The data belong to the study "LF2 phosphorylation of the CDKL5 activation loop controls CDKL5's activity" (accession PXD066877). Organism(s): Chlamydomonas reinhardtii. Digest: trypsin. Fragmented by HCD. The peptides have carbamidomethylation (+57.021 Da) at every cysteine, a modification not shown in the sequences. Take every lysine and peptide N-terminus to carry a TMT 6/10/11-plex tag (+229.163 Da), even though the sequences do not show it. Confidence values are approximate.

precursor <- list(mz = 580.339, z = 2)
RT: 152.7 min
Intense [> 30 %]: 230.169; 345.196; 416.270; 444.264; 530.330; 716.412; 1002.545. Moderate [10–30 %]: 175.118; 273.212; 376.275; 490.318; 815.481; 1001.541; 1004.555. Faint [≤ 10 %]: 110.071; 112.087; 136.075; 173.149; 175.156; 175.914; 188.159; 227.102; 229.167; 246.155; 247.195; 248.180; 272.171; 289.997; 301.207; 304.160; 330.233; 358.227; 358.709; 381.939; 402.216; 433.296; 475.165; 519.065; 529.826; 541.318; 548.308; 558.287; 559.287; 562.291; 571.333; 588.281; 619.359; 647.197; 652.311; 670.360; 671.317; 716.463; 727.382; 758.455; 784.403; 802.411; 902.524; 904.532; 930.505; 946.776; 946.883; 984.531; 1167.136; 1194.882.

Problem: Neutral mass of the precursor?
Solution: Multiplying (m/z − 1.00728) by 2 gives a neutral mass of 1158.663 Da.

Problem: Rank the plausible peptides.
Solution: DVPEGGK (high)

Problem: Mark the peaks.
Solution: y1 +K (376.275) | y2 +G (433.296) | y3 +G (490.318) | y4 +E (619.359) | y5 +P (716.412) | y5^2 (358.709) | y6 +V (815.481) | b1 +D (345.196) | b2 +V (444.264) | b3 +P (541.318) | b4 +E (670.360) | b5 +G (727.382) | b6 +G (784.403) | a2 (416.270) | p-H2O^2 (571.333) | int(PE) (227.102) | whole tag (230.169)

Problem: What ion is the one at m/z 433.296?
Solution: For m/z 433.296, the assignment is y2: the last 2 residues (GK), charge 1+.

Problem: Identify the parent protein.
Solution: phosphoglucomutase (alpha-D-glucose-1,6-bisphosphate-dependent) (CHLRE_06g278210v5, A8J8Z1), residues 442 to 448.

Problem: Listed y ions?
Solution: y1, y2, y3, y4, y5 and y6.